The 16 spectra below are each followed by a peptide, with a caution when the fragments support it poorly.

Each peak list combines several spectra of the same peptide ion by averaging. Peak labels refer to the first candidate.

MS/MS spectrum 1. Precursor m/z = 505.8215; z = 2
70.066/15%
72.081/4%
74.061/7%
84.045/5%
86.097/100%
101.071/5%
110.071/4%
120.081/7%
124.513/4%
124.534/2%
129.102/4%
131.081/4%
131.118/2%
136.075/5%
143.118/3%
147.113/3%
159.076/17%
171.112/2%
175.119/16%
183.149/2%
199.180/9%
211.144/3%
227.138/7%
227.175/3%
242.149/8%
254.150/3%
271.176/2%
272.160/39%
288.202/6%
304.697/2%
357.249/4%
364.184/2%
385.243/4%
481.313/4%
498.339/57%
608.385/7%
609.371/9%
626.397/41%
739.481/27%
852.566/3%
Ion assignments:
imm(P)	70.066
a1	74.061
imm(Q-NH3)	84.045
imm(L/I)	86.097
imm(Q)	101.071
a2	131.081
int. GL-CO	143.118
b2	159.076
int. GL	171.112
y1	175.119
int. PL-CO	183.149
int. LI-CO	199.180
int. PL	211.144
int. LI	227.175
int. IQ	242.149
b3-H2O	254.150
y2-NH3	271.176
b3	272.160
y2	288.202
a4	357.249
b4	385.243
y4-NH3	481.313
y4	498.339
y5-NH3	609.371
y5	626.397
y6	739.481
y7	852.566
Peptide: TGLIQPLIR
Reliability: 99%
Formula: C46H83N13O12 | Intensity explained: 88% | Bond coverage: 6 of 8 | Residues whose order the peaks leave open: T1-G2, P6-L7

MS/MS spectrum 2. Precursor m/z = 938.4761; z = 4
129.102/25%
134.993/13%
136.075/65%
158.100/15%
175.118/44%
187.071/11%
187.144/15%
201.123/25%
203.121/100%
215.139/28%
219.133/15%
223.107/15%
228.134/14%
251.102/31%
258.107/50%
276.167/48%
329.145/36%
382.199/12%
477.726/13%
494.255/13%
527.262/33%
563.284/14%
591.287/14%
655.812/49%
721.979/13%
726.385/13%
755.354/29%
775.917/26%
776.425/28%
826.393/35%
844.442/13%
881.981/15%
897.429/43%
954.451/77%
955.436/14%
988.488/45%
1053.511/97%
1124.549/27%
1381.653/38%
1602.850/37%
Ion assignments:
y1	175.118
a2	187.144
b2	215.139
y13(2+)	726.385
y14(2+)	775.917
y14(2+) 13C	776.425
y10	1124.549
Peptide: TIELPEGVEM(ox)VMPGDN(deam)IKMVVTLIHPIAMDDGLR
Reliability: 20%
Close rivals: TIELPEGVEMVM(ox)PGDN(deam)IKMVVTLIHPIAMDDGLR - 20%; TIELPEGVEMVMPGDN(deam)IKM(ox)VVTLIHPIAMDDGLR - 20%; something else - 40%

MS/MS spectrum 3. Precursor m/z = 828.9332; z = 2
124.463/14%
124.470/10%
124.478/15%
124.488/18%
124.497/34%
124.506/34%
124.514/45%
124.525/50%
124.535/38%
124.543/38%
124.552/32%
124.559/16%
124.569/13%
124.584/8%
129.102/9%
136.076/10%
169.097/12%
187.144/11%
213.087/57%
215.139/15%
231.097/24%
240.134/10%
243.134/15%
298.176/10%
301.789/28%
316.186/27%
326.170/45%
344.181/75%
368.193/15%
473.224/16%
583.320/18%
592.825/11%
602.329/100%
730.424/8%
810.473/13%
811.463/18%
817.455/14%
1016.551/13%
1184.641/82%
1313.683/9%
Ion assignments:
y1-H2O	129.102
int. PA	169.097
int. TL-CO	187.144
b2-H2O	213.087
int. TL	215.139
b2	231.097
int. PAA	240.134
int. LE	243.134
a3	316.186
b3-H2O	326.170
b3	344.181
int. PAAQ	368.193
b4	473.224
int. PAAQSK	583.320
y12(2+)	592.825
y6	602.329
y7	730.424
y8	817.455
y10	1016.551
y12	1184.641
y13	1313.683
Peptide: (ac)-STLEPAAQSKPPGGFK
Reliability: 90%
Formula: C74H117N19O24 | Intensity explained: 57% | Bond coverage: 7 of 15 | Residues whose order the peaks leave open: S1-T2, P5-A6, A7-Q8, P11-K16

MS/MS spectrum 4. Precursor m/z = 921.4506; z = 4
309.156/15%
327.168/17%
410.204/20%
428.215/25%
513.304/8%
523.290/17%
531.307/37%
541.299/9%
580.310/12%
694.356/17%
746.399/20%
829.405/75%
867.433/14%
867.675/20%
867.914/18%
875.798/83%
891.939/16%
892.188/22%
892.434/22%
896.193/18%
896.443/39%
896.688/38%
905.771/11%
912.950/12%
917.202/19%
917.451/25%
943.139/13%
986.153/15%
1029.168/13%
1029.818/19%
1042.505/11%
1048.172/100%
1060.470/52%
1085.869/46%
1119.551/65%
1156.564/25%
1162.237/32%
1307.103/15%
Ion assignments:
b3-H2O	309.156
b3	327.168
b4-H2O	410.204
b4	428.215
a5	513.304
b5-H2O	523.290
y4	531.307
b5	541.299
y10(2+)	580.310
y12(2+)	694.356
y20(3+)	829.405
y30(4+)	896.193
y30(4+) 13C	896.443
y30(4+) 13C2	896.688
precursor-NH3(4+)	917.202
precursor-NH3(4+) 13C	917.451
y23(3+)	943.139
y24(3+)	986.153
y25(3+)	1029.168
y26(3+)	1048.172
y27(3+)	1085.869
y28(3+)	1119.551
y29(3+)	1162.237
Peptide: TPQTIGEELLDYRNYLEMEVEVNRGSDGWLR
Reliability: 90%
Formula: C160H248N44O54S | Intensity explained: 65% | Bond coverage: 12 of 30 | Residues whose order the peaks leave open: L9-D11, Y12-E19, V20-E21, V22-D27, G28-R31

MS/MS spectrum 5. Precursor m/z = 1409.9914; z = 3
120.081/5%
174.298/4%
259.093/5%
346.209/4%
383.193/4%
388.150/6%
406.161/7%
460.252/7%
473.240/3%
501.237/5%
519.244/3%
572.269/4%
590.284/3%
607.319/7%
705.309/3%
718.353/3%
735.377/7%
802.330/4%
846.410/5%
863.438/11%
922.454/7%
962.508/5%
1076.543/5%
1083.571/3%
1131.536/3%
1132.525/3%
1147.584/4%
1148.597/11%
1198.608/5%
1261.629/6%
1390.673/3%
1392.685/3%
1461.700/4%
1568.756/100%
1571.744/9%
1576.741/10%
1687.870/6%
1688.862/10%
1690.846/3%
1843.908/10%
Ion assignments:
imm(F)	120.081
y3	346.209
int. PGID	383.193
int. EEF-H2O	388.150
int. EEF	406.161
y4	460.252
y8-NH3(2+)	473.240
int. EEFL	519.244
y5	607.319
y6-NH3	718.353
y6	735.377
y7-NH3	846.410
y7	863.438
y17(2+)	922.454
y8	962.508
y9	1076.543
y10	1147.584
y11	1261.629
y12	1390.673
y13	1461.700
y14	1576.741
y17	1843.908
Peptide: TMYAMLEEAIDAAREEFLADNPGIDAENANVQQFNAQK
Reliability: 90%
Formula: C181H279N49O64S2 | Intensity explained: 40% | Bond coverage: 13 of 37 | Residues whose order the peaks leave open: T1-N21, P22-I24, A36-K38

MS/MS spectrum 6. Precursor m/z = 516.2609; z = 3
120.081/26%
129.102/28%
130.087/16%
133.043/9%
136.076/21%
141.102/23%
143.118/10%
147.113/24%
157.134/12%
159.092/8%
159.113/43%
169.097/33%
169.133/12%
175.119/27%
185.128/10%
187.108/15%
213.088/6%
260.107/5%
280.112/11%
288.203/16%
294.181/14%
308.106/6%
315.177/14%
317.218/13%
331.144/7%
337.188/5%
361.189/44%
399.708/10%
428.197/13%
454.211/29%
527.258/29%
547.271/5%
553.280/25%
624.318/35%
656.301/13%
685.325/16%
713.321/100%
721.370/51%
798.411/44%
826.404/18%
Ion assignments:
imm(F)	120.081
y1-H2O	129.102
y1-NH3	130.087
imm(C(cam))	133.043
int. PA-CO	141.102
y1	147.113
int. PA	169.097
int. PD	213.088
int. VC(cam)	260.107
int. C(cam)F-CO	280.112
y2	294.181
int. C(cam)F	308.106
b3	315.177
int. AVC(cam)	331.144
y6(2+)	361.189
int. PAVC(cam)	428.197
y3	454.211
b5	527.258
y4	553.280
y5	624.318
b6	656.301
a7	685.325
b7	713.321
y6	721.370
a8	798.411
b8	826.404
Peptide: TGRPDEGIPAVC(cam)FK
Reliability: 99%
Formula: C67H107N19O21S | Intensity explained: 76% | Bond coverage: 10 of 13 | Residues whose order the peaks leave open: T1-R3, P4-D5

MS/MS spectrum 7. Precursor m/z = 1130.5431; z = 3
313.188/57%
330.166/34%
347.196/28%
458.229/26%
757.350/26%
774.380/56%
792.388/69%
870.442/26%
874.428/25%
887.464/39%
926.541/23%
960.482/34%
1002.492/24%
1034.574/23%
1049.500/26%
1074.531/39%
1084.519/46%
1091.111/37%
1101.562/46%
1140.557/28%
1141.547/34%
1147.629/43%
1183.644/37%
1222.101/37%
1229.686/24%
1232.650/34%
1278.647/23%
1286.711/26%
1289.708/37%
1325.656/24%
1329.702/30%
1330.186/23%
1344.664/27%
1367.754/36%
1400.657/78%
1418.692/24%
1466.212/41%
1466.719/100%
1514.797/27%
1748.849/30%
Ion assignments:
b3	330.166
b4	458.229
y6-H2O	774.380
y6	792.388
y15(2+)	874.428
y8	960.482
y9	1074.531
y19(2+)	1084.519
y23(2+)	1344.664
y12	1400.657
y25(2+)	1466.719
Peptide: TLDQPFMLYLAYN(deam)APHLPNDNPAPEQYQK
Reliability: 90%
Formula: C155H225N37O47S | Intensity explained: 37% | Bond coverage: 9 of 28 | Residues whose order the peaks leave open: T1-D3, P5-F6, M7-L10, A11-A14, P15-L17, P18-D20, P22-A23, P24-K29

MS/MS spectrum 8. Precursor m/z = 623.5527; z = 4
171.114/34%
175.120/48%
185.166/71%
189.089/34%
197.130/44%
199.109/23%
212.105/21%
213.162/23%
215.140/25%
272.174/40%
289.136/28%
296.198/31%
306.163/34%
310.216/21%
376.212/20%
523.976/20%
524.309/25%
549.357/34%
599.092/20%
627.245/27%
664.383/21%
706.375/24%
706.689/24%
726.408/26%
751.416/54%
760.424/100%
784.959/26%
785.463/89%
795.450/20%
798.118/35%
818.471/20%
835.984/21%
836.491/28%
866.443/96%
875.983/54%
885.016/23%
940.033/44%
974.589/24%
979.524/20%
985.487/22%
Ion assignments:
y1	175.120
b2	189.089
y6(2+)	376.212
y4	549.357
y5	664.383
y6	751.416
y7	866.443
y8	979.524
y17(2+)	985.487
Peptide: STWFANTKEFADNLDSDFKVR
Reliability: 90%
Formula: C112H163N29O36 | Intensity explained: 25% | Bond coverage: 8 of 20 | Residues whose order the peaks leave open: S1-T2, W3-F4, A5-N13, F18-V20

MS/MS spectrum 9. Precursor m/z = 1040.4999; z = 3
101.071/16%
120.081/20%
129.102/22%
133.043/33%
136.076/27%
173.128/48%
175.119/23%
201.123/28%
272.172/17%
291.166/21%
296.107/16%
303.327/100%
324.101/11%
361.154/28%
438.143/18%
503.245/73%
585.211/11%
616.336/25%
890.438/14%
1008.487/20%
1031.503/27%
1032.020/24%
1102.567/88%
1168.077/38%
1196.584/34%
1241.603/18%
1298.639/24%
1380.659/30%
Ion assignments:
imm(F)	120.081
y1-H2O	129.102
imm(C(cam))	133.043
imm(Y)	136.076
a2	173.128
b2	201.123
y3	291.166
int. C(cam)Y-CO	296.107
int. C(cam)Y	324.101
b3	361.154
int. C(cam)YN	438.143
y5	503.245
int. C(cam)YNF	585.211
y6	616.336
y15(2+)	890.438
y19(2+)	1102.567
y20(2+)	1168.077
y21(2+)	1241.603
y22(2+)	1298.639
Peptide: TVC(cam)YNFMPVLDWTRTDLEYVLPDGSK
Reliability: 90%
Formula: C141H211N33O43S2 | Intensity explained: 66% | Bond coverage: 10 of 25 | Residues whose order the peaks leave open: T1-V2, P8-D11, W12-V20, P22-D23, G24-K26

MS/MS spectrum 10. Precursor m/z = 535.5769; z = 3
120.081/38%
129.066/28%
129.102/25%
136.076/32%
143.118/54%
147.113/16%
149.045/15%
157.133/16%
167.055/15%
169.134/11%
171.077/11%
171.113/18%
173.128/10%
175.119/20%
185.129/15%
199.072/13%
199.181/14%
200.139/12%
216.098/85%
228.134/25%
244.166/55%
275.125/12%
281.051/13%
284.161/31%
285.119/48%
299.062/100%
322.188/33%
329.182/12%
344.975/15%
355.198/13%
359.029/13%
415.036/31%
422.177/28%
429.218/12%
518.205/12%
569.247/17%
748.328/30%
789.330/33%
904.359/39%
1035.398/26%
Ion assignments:
imm(F)	120.081
imm(Y)	136.076
b2-NH3	199.072
b2	216.098
y2	285.119
b3	329.182
y3	422.177
y8(2+)	518.205
y4	569.247
y6	789.330
y7	904.359
y8	1035.398
Peptide: TNLAGLMDGYFHHE
Reliability: 99%
Formula: C71H101N19O22S | Intensity explained: 37% | Bond coverage: 8 of 13 | Residues whose order the peaks leave open: T1-N2, A4-L6, G9-Y10, H13-E14

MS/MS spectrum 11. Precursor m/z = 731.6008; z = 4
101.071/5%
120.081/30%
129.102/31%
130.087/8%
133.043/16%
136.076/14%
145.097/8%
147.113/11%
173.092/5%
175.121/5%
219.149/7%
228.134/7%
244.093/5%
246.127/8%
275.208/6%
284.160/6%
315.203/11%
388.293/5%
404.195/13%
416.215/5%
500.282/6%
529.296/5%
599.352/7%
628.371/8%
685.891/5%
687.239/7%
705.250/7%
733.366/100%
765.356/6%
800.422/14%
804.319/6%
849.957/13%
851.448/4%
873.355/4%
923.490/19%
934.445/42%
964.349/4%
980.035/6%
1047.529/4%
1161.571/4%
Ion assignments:
imm(F)	120.081
y1-H2O	129.102
y1-NH3	130.087
imm(C(cam))	133.043
a2	145.097
y1	147.113
b2	173.092
int. AN(deam)G	244.093
y2	275.208
y3	388.293
y11(2+)	628.371
y12(2+)	685.891
b7-H2O	687.239
b7	705.250
b8	804.319
b9	964.349
Peptide: TAN(deam)GC(cam)EAVC(cam)IFVN(deam)DDGSRPVLEELKK
Reliability: 90%
Formula: C123H199N33O45S2 | Intensity explained: 34% | Bond coverage: 9 of 25 | Residues whose order the peaks leave open: T1-A2, N3-A7, I10-D14, G16-E23

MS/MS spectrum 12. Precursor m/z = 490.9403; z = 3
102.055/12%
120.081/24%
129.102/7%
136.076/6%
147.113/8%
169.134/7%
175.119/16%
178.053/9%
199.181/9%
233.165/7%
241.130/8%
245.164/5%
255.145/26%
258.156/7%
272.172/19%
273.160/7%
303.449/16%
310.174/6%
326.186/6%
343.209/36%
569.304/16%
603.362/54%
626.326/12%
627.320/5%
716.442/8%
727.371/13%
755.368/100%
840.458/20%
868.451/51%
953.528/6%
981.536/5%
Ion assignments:
imm(E)	102.055
imm(F)	120.081
y1	175.119
b2-NH3	241.130
y2-NH3	255.145
b2	258.156
y2	272.172
y3-NH3	326.186
y3	343.209
b5	569.304
y5	603.362
b6	626.326
b6 13C	627.320
y6	716.442
a7	727.371
b7	755.368
a8	840.458
b8	868.451
a9	953.528
b9	981.536
Peptide: TRPVDGELLFAPR
Reliability: 99%
Formula: C66H107N19O19 | Intensity explained: 84% | Bond coverage: 9 of 12 | Residues whose order the peaks leave open: T1-R2, P3-D5

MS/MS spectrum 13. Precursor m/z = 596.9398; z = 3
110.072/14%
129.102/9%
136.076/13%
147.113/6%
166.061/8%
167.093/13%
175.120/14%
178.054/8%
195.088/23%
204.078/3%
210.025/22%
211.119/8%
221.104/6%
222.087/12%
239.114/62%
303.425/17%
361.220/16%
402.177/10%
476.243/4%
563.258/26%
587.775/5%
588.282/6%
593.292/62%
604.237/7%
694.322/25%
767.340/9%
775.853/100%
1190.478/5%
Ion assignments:
imm(H)	110.072
imm(Y)	136.076
y1	175.120
a2	211.119
b2-H2O	221.104
b2	239.114
y3	361.220
b3	402.177
y4	476.243
y13(3+)	563.258
y9(2+)	593.292
b5	604.237
y11(2+)	694.322
y12-NH3(2+)	767.340
y12(2+)	775.853
Peptide: THYSDTRWHEDSVR
Reliability: 90%
Formula: C76H109N25O26 | Intensity explained: 73% | Bond coverage: 7 of 13 | Residues whose order the peaks leave open: S4-D5, T6-E10, S12-V13

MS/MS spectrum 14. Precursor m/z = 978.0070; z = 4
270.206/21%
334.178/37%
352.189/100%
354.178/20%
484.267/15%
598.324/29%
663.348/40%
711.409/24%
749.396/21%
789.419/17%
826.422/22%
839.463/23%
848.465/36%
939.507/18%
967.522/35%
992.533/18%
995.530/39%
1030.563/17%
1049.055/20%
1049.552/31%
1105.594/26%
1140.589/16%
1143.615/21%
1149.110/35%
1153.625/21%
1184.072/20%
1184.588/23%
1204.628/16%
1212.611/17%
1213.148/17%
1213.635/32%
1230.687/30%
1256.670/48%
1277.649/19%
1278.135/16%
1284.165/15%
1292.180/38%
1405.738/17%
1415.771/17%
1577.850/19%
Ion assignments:
b7	598.324
b8	711.409
y14(2+)	789.419
b9	839.463
b10	967.522
y9	1030.563
y18(2+)	1049.055
y18(2+) 13C	1049.552
y19(2+)	1105.594
y20-NH3(2+)	1140.589
y20(2+)	1149.110
y21-NH3(2+)	1204.628
y21(2+)	1213.148
y21(2+) 13C	1213.635
y11	1230.687
y22(2+)	1256.670
y23(2+)	1292.180
y14	1577.850
Peptide: TPASGALLQQMN(deam)LASQSLNYELSFISINKQGVESLR
Reliability: 90%
Formula: C170H278N46O57S | Intensity explained: 45% | Bond coverage: 13 of 35 | Residues whose order the peaks leave open: T1-L7, M11-L13, N19-L22, S23-I25, S26-I27, N28-R36

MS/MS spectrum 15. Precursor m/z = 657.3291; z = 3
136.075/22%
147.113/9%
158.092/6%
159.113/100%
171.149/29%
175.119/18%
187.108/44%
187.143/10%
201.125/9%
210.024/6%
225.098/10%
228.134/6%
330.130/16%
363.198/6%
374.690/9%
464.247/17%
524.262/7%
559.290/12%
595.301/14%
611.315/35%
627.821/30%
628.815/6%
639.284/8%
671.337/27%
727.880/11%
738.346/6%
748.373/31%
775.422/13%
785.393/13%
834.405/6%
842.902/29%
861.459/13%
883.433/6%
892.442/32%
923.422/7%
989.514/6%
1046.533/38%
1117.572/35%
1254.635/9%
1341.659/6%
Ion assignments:
y1-NH3	158.092
a2	159.113
y1	175.119
b2	187.108
int. LS	201.125
int. SH	225.098
int. VDD	330.130
y3	363.198
y6(2+)	374.690
y4	464.247
y10(2+)	559.290
y16(3+)	595.301
y5	611.315
y11(2+)	627.821
y12(2+)	671.337
y13(2+)	727.880
y6	748.373
y14(2+)	785.393
y15(2+)	842.902
y7	861.459
y16-H2O(2+)	883.433
y16(2+)	892.442
y8	989.514
y9	1046.533
y10	1117.572
y11	1254.635
y12	1341.659
Peptide: SVVDDLSHAGQIHFTSTR
Reliability: 99%
Formula: C84H132N26O29 | Intensity explained: 81% | Bond coverage: 15 of 17 | Residues whose order the peaks leave open: S1-V2, S16-T17

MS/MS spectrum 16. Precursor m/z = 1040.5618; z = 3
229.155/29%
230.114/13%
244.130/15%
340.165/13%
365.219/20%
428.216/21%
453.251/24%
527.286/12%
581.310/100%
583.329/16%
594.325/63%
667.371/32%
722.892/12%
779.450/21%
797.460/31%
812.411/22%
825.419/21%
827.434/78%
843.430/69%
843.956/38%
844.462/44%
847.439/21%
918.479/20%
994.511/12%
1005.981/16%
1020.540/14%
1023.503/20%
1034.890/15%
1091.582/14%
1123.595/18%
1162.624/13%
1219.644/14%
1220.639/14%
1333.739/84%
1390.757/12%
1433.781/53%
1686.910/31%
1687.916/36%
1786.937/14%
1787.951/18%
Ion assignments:
y12(2+)	667.371
y13-NH3(2+)	722.892
y7-H2O	797.460
y15(2+)	843.956
y15(2+) 13C	844.462
b9	1020.540
precursor-NH3(3+)	1034.890
b10	1091.582
y10	1123.595
b11	1162.624
b12	1219.644
b12 13C	1220.639
y12	1333.739
b14	1433.781
y15	1686.910
y15 13C	1687.916
b17	1786.937
y16	1787.951
Peptide: TRYSISQLAAAGLTPQQPLGNHQQASLLR
Reliability: 90%
Formula: C135H223N43O42 | Intensity explained: 44% | Bond coverage: 8 of 28 | Residues whose order the peaks leave open: T1-A9, P15-Q17, P18-L19, G20-R29

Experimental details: This one is from Escherichia coli. The experiment used HCD for fragmentation.